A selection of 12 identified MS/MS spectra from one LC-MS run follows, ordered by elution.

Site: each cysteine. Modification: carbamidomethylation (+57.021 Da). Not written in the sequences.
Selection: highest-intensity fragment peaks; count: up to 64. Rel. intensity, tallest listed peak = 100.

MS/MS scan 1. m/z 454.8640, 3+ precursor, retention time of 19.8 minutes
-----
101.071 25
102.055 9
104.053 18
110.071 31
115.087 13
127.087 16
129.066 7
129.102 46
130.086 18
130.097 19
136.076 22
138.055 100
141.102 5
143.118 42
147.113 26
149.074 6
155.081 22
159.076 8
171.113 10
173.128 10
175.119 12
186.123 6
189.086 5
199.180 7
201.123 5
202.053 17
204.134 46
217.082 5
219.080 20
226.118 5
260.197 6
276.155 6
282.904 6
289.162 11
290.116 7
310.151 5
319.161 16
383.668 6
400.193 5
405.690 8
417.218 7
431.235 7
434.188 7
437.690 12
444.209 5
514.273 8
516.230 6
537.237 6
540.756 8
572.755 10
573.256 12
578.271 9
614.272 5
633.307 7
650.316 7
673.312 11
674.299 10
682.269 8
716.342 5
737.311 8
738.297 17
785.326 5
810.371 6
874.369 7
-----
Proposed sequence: AM(ox)AAQHGM(ox)VDDGK
Match probability: 0.99
Formula: C53H87N17O21S2 | Intensity explained: 46% | Species: Sparus aurata | Order taken from the database: A1-M2, A4-Q5, G7-V9
Fragment matches:
101.071	Q immonium
104.053	M immonium
110.071	H immonium
129.102	y1-H2O+
130.086	y1-NH3+
147.113	y1+
155.081	b2-CH4SO+
186.123	y2-H2O+
204.134	y2+
219.080	b2+
226.118	b3-CH4SO+
290.116	b3+
319.161	y3+
405.690	y8-CH4SO++
434.188	y4+
437.690	y8++
516.230	y5-NH3+
537.237	y10++
540.756	y11-CH4SO++
572.755	y11++
573.256	y11++ isotope
673.312	y7-CH4SO+
737.311	y7+
810.371	y8-CH4SO+
874.369	y8+

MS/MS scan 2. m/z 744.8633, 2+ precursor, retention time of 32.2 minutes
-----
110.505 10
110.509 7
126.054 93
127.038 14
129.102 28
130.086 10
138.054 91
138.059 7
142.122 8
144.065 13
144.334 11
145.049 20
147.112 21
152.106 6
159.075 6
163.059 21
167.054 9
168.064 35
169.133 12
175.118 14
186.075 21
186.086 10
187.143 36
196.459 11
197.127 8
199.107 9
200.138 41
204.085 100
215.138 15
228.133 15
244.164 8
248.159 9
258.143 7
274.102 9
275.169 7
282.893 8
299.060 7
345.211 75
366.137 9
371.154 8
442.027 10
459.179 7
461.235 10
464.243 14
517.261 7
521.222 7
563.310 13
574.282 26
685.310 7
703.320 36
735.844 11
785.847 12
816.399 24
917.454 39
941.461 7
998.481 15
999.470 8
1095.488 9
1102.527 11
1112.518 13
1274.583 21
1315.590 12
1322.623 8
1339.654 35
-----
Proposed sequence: LTGDGQTIEGGDPTK
Match probability: 0.99
Formula: C61H101N17O26 | Intensity explained: 34% | Species: Sparus aurata | Order taken from the database: L1-T2, G3-D4, G5-Q6, G11-D12
Fragment matches:
129.102	y1-H2O+
130.086	y1-NH3+
147.112	y1+
187.143	a2+
197.127	b2-H2O+
215.138	b2+
244.164	a3+
248.159	y2+
274.102	TGD internal
345.211	y3+
371.154	GDPT internal
517.261	y5+
574.282	y6+
685.310	y7-H2O+
703.320	y7+
735.844	prec-H2O++
816.399	y8+
917.454	y9+
1102.527	y11+
1274.583	y13+

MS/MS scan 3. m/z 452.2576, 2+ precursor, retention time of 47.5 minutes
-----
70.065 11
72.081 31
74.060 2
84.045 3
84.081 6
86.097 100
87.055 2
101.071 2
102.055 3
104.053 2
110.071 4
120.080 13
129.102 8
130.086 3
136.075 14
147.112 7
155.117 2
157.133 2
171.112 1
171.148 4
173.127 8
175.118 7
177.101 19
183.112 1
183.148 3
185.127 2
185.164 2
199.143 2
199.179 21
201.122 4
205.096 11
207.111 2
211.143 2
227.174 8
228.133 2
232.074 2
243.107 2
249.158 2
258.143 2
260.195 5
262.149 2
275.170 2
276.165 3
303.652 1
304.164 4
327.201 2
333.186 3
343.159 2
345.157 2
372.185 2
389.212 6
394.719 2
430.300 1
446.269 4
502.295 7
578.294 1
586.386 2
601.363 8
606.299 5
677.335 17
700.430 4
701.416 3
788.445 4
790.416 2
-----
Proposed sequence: LLACIASR
Match probability: 0.90
Formula: C38H70N12O11S | Intensity explained: 43% | Order taken from the database: none
Fragment matches:
86.097	L/I immonium
157.133	LA-CO internal
175.118	y1+
185.127	LA internal
199.179	a2+
227.174	b2+
232.074	AC internal
262.149	y2+
303.652	y5++
333.186	y3+
345.157	LAC internal
446.269	y4+
606.299	y5+
677.335	y6+
790.416	y7+
Looks chimeric with: LSDGVAVLK, 2+, precursor 451.27. Ions: y1+ 147.112, b2+ 201.122, y2+ 260.195, y4+ 430.300, y6+ 586.386, y7+ 701.416, y8+ 788.445

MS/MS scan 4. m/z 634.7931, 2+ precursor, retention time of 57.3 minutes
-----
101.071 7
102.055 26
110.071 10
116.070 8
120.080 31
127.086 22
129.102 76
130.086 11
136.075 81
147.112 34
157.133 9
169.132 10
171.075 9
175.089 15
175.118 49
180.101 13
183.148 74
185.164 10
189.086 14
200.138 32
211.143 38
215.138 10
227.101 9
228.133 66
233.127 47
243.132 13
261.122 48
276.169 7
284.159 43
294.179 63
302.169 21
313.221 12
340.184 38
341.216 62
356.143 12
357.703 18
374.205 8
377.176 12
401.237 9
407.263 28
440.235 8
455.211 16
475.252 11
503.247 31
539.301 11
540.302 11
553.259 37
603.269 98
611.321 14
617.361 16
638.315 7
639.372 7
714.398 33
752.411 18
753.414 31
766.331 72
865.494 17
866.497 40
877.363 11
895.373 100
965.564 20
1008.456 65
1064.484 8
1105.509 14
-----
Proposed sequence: YPIEYPESDR
Match probability: 0.99
Formula: C57H81N13O20 | Intensity explained: 42% | Species: Sparus aurata | Order taken from the database: P6-E7, S8-D9
Fragment matches:
102.055	E immonium
136.075	Y immonium
175.118	y1+
233.127	a2+
261.122	b2+
340.184	PIE internal
374.205	b3+
377.176	y3+
475.252	a4+
503.247	b4+
553.259	y9++
603.269	y5+
766.331	y6+
877.363	y7-H2O+
895.373	y7+
1008.456	y8+
1105.509	y9+

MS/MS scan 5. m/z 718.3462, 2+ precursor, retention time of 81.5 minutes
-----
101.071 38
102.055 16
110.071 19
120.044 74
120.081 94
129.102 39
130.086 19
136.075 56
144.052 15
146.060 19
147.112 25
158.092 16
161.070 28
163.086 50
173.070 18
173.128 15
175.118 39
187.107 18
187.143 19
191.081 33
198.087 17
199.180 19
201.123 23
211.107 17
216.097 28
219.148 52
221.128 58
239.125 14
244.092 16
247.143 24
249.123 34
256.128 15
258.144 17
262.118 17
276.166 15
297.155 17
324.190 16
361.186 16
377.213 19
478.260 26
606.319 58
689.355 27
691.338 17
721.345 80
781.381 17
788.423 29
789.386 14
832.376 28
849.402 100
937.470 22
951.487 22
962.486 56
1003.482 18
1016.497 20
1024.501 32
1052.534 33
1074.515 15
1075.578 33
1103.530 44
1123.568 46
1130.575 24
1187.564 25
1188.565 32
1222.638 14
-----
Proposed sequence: TFYSGVDNTIYR
Match probability: 0.90
Formula: C65H94N16O21 | Intensity explained: 22% | Species: Sparus aurata | Order taken from the database: T1-F2, G5-V6, D7-Y11
Fragment matches:
120.081	F immonium
136.075	Y immonium
158.092	y1-NH3+
175.118	y1+
221.128	a2+
249.123	b2+
781.381	y6+
937.470	y8+
1024.501	y9+
1187.564	y10+
1188.565	y10+ isotope

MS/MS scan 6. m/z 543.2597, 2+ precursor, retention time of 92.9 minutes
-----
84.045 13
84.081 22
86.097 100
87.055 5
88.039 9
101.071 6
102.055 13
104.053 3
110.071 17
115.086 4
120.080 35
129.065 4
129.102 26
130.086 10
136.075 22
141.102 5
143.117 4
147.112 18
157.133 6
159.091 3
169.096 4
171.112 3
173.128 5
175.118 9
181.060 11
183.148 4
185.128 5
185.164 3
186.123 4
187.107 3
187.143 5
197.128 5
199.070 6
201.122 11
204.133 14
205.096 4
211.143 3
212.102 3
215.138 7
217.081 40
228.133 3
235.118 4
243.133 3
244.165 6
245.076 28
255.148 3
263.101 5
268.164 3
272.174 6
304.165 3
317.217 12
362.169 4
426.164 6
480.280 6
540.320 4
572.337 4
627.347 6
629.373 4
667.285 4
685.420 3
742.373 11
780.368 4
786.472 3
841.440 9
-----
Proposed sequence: DEVDFYLGK
Match probability: 0.99
Formula: C50H72N10O17 | Intensity explained: 68% | Species: Sparus aurata | Order taken from the database: D1-E2
Fragment matches:
84.045	E-H2O immonium
84.081	K-NH3 immonium
86.097	L/I immonium
88.039	a1+
102.055	E immonium
120.080	F immonium
129.102	y1-H2O+
130.086	y1-NH3+
136.075	Y immonium
143.117	LG-CO internal
147.112	y1+
171.112	LG internal
186.123	y2-H2O+
187.107	y2-NH3+
204.133	y2+
217.081	a2+
245.076	b2+
263.101	DF internal
317.217	y3+
362.169	VDF internal
426.164	DFY internal
480.280	y4+
627.347	y5+
742.373	y6+
841.440	y7+

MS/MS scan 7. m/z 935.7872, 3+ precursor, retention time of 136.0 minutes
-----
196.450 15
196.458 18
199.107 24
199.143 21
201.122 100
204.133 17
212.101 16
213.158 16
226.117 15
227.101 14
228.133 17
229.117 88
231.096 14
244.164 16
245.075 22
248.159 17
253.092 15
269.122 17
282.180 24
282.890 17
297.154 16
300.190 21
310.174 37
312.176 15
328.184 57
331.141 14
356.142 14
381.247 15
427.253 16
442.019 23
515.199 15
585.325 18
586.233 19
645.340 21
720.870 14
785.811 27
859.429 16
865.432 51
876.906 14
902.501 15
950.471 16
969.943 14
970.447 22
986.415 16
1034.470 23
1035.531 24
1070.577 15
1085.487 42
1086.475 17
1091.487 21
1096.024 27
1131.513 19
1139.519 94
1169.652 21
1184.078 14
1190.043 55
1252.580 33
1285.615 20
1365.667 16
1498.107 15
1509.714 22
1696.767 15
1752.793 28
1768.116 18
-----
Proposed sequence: EVVVTPNGAWGGEGSLGCGIGYGYLHR
Match probability: 0.99
Formula: C124H185N35O38S | Intensity explained: 54% | Order taken from the database: E1-V2, P6-A9, G11-E13, G14-S15, G17-C18, G19-I20, G21-Y22, G23-L25, H26-R27
Fragment matches:
199.107	TP internal
199.143	VV internal
201.122	a2+
212.101	PN internal
228.133	GIG internal
229.117	b2+
269.122	PNG internal
300.190	a3+
310.174	b3-H2O+
312.176	y2+
328.184	b3+
331.141	LGC internal
427.253	b4+
645.340	y5+
865.432	y7+
876.906	y17++
969.943	y18++
970.447	y18++ isotope
1035.531	y9+
1139.519	y22++
1190.043	y23++
1252.580	y11+
1365.667	y12+
1509.714	y14+
1752.793	y17+

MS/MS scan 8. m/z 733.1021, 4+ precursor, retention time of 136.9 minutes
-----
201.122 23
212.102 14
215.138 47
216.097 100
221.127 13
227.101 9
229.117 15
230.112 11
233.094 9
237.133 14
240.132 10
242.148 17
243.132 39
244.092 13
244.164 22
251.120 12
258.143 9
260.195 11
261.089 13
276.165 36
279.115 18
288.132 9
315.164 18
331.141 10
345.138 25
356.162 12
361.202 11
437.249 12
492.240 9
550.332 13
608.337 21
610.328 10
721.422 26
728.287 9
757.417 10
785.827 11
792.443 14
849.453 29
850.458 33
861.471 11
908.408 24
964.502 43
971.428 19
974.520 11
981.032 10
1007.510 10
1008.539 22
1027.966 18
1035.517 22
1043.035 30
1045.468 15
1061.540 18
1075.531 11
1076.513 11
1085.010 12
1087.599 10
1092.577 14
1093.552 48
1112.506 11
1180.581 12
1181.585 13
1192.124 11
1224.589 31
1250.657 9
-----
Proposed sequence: SQVAFSAALLTNEQWTHHGPFDTDTR
Match probability: 0.90
Formula: C129H189N37O42 | Intensity explained: 24% | Species: Sparus aurata | Order taken from the database: S1-Q2, A4-L9, T11-H17, G19-D22, T23-D24, T25-R26
Fragment matches:
212.102	SAA-H2O internal
216.097	b2+
230.112	SAA internal
276.165	y2+
315.164	b3+
345.138	TNE internal
492.240	y4+
908.408	y8+
971.428	y16++
1027.966	y17++
1045.468	y9+

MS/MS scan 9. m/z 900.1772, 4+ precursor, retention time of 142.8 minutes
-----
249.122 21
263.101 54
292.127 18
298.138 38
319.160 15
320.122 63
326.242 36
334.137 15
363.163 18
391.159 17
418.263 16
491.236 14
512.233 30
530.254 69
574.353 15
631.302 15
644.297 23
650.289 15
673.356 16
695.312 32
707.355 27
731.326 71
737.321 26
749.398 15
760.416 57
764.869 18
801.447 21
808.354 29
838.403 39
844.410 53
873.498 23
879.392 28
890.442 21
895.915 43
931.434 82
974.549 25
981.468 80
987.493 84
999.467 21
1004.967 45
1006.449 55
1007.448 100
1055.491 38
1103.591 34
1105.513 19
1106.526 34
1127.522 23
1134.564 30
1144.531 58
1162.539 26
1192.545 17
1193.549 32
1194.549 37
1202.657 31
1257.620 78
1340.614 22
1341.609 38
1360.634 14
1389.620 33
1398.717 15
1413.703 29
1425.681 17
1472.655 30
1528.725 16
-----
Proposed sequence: FDGASNGTKPEAVDVTFADFDGVLYHISNPNGDK
Match probability: 0.99
Formula: C159H233N41O55 | Intensity explained: 54% | Species: Sparus aurata | Order taken from the database: F1-D2, S5-K9, P10-V13, G22-V23, P30-N31, G32-K34
Fragment matches:
249.122	TF internal
263.101	b2+
292.127	a3+
298.138	PEA internal
319.160	y3+
320.122	b3+
334.137	FAD internal
363.163	a4+
391.159	b4+
491.236	y9++
512.233	PEAVD internal
530.254	y5+
644.297	y6+
695.312	b14++
707.355	y13++
731.326	y7+
764.869	y14++
838.403	y15++
844.410	y8+
895.915	y16++
931.434	y17++
981.468	y9+
1004.967	y18++
1055.491	y19++
1144.531	y10+
1162.539	y21++
1257.620	y11+
1360.634	y25++
1389.620	b14+
1413.703	y13+
1528.725	y14+

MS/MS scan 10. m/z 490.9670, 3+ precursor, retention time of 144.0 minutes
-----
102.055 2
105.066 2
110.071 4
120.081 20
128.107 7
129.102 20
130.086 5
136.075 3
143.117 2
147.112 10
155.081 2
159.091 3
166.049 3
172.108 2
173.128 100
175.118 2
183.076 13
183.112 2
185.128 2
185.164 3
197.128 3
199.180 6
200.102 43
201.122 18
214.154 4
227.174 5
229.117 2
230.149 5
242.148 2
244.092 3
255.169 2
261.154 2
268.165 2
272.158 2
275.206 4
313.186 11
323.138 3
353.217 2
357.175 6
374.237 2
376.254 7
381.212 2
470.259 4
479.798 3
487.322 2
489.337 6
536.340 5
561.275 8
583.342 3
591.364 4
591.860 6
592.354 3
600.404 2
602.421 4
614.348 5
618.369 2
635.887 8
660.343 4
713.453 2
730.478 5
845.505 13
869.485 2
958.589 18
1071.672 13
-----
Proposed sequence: SIAQILDQLLTKK
Match probability: 0.99
Formula: C66H119N17O20 | Intensity explained: 75% | Species: Sparus aurata | Order taken from the database: S1-I2
Fragment matches:
129.102	y1-H2O+
130.086	y1-NH3+
147.112	y1+
172.108	AQ-CO internal
173.128	a2+
183.112	b2-H2O+
185.128	IA internal
199.180	IL-CO internal
200.102	AQ internal
201.122	b2+
214.154	QI-CO internal
227.174	IL internal
229.117	LD internal
230.149	TK internal
242.148	QI internal
244.092	DQ internal
272.158	b3+
275.206	y2+
313.186	IAQ internal
357.175	LDQ internal
376.254	y3+
470.259	QILD internal
479.798	y8++
489.337	y4+
536.340	y9++
591.364	y10-H2O++
591.860	y10-NH3++
602.421	y5+
635.887	y11++
713.453	y6-NH3+
730.478	y6+
845.505	y7+
958.589	y8+
1071.672	y9+

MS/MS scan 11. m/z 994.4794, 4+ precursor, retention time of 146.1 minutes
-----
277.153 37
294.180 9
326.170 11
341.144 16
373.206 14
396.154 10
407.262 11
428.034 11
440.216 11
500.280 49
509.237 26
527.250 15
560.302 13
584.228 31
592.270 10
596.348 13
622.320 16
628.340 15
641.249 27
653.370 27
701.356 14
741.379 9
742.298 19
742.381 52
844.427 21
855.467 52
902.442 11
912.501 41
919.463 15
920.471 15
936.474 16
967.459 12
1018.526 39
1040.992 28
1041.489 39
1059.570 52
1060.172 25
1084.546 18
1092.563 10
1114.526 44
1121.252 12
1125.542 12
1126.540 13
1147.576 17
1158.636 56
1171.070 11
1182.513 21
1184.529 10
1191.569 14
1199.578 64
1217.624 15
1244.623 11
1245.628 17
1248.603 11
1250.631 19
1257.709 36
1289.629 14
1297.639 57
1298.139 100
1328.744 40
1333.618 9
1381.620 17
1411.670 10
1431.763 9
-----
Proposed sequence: IYYSITGPGADQDPVGLFFMDRDNGNLYLNQPLDR
Match probability: 0.90
Formula: C178H264N46O56S | Intensity explained: 51% | Species: Sparus aurata | Order taken from the database: I1-Y2, I5-T6, G7-D13, P14-V15, M20-D21, R22-L27, P32-R35
Fragment matches:
277.153	b2+
326.170	PLD internal
341.144	QDP internal
440.216	b3+
500.280	y4+
509.237	b4-H2O+
527.250	b4+
584.228	PGADQD internal
622.320	b5-H2O+
628.340	y5+
741.379	b6+
742.381	y6+
844.427	y14++
855.467	y7+
967.459	y16++
1018.526	y8+
1040.992	y17++
1041.489	y17++ isotope
1114.526	y18++
1171.070	y19++
1199.578	y20++
1297.639	y22++
1298.139	y22++ isotope
1381.620	b13+

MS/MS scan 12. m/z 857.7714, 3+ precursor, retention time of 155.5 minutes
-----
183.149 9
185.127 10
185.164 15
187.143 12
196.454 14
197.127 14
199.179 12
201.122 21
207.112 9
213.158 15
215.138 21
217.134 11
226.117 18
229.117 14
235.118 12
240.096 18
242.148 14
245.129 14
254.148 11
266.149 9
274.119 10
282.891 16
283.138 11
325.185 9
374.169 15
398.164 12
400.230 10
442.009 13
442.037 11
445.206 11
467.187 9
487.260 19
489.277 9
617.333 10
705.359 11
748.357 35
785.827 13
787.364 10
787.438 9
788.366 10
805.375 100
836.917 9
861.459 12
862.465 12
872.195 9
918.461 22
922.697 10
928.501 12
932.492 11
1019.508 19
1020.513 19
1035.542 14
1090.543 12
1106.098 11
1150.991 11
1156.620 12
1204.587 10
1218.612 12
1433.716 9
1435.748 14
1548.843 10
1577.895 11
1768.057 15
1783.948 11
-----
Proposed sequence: LSFPFEAFLSTLQATIGSSSSPQR
Match probability: 0.90
Formula: C116H179N29O37 | Intensity explained: 36% | Species: Sparus aurata | Order taken from the database: L1-S2, F3-L12, P22-R24
Fragment matches:
201.122	b2+
374.169	PFE internal
400.230	y3+
445.206	PFEA internal
487.260	y4+
705.359	PFEAFL internal
748.357	y7+
787.364	y8-H2O+
788.366	y8-H2O+ isotope
805.375	y8+
918.461	y9+
1019.508	y10+
1020.513	y10+ isotope
1090.543	y11+
1218.612	y12+

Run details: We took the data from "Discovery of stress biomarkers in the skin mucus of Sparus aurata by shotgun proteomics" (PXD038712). The origin of the sample is Sparus aurata. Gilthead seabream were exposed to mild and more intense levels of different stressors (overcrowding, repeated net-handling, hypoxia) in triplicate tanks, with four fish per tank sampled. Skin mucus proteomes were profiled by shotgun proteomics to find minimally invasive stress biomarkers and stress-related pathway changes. Conditions of this sample: material: skin mucus; treatment: hypoxia. The enzyme used for digestion was trypsin. Acquired on Q Exactive.